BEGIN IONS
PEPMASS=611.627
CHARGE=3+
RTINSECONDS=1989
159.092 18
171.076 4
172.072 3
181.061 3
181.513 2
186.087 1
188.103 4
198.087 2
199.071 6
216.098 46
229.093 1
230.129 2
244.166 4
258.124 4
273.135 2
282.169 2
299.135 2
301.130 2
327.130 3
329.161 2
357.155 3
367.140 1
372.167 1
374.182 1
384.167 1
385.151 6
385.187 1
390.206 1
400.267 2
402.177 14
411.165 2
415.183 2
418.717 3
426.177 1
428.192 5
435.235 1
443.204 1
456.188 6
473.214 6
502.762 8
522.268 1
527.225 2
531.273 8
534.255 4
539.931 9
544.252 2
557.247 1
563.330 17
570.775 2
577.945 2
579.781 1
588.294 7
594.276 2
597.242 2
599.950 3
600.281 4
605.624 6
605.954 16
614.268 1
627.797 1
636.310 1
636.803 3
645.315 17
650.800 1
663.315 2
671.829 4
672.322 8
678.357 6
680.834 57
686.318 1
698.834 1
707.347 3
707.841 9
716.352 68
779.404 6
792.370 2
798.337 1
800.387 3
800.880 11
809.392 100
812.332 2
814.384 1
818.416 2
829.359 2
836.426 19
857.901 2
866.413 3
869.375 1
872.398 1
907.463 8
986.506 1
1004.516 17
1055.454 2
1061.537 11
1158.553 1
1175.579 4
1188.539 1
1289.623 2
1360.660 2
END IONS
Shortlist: {"TNWAANNGPAGTDYRPK": "99%"}
PTMs: none | Formula: C79H117N25O26 | Protein's organism: Chlamydomonas reinhardtii | Order taken from the database: P16-K17
Assigned peaks: y2 at 244.166 | y3 at 400.267 | y4 at 563.330 | y4²⁺ at 282.169 | y5 at 678.357 | y6 at 779.404 | y6²⁺ at 390.206 | y7 at 836.426 | y7²⁺ at 418.717 | y8 at 907.463 | y9 at 1004.516 | y9²⁺ at 502.762 | y10 at 1061.537 | y10²⁺ at 531.273 | y11 at 1175.579 | y11²⁺ at 588.294 | y12 at 1289.623 | y12²⁺ at 645.315 | y13 at 1360.660 | y13²⁺ at 680.834 | y14²⁺ at 716.352 | y15²⁺ at 809.392 | y15³⁺ at 539.931 | y16²⁺ at 866.413 | y16³⁺ at 577.945 | b2 at 216.098 | b3 at 402.177 | b4 at 473.214 | b5 at 544.252 | b8 at 829.359 | y7-H2O at 818.416 | y9-H2O at 986.506 | y10-H2O²⁺ at 522.268 | y11-NH3 at 1158.553 | y11-NH3²⁺ at 579.781 | y12-H2O²⁺ at 636.310 | y12-NH3²⁺ at 636.803 | y13-H2O²⁺ at 671.829 | y13-NH3²⁺ at 672.322 | y14-H2O²⁺ at 707.347 | y14-NH3²⁺ at 707.841 | y15-H2O²⁺ at 800.387 | y15-NH3²⁺ at 800.880 | y16-NH3²⁺ at 857.901 | b2-H2O at 198.087 | b2-NH3 at 199.071 | b3-H2O at 384.167 | b3-NH3 at 385.151 | b4-NH3 at 456.188 | b5-NH3 at 527.225 | b8-NH3 at 812.332 | a2 at 188.103 | a3 at 374.182 | precursor-H2O³⁺ at 605.624 | precursor-NH3³⁺ at 605.954 | int NG at 172.072 | int AN at 186.087 | int NN at 229.093 | int WA-CO at 230.129 | int WA at 258.124 | int NW-CO at 273.135 | int NW at 301.130 | int WAA at 329.161 | int NWA at 372.167 | int NWAA at 443.204 | imm(W) at 159.092

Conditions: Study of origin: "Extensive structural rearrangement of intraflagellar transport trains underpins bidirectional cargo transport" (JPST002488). The sample under study is from Chlamydomonas reinhardtii. Sample conditions: strain: CC-4422 (dhc1b-3, mt+); genotype: dhc1b-3 temperature-sensitive dynein-2 heavy chain mutant; material: cilia; treatment: 34 °C for 10 hours, in situ DSSO cross-linking; medium: Tris-acetate-phosphate (TAP); extract: DSSO cross-linked peptides, size exclusion chromatography fraction; fraction: SEC B12. Proteins were digested with trypsin. Measured on Orbitrap Eclipse.